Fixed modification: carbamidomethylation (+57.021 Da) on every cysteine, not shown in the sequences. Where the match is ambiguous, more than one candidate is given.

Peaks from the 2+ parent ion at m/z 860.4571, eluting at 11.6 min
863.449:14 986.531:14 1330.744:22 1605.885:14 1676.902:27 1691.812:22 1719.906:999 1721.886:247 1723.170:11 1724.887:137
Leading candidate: (+43.01)-AAGFPEKQIYQVPTK [35%]
Peak annotations: 1719.906 -> precursor, 1330.744 -> y11, 1605.885 -> y14

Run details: Sample organism: Escherichia coli. Recorded for this sample: material: affinity-purified GFP-mCherry reporter protein; extract: trypsin and chymotrypsin digest. The protease used was trypsin. Analysis was carried out on timsTOF Pro.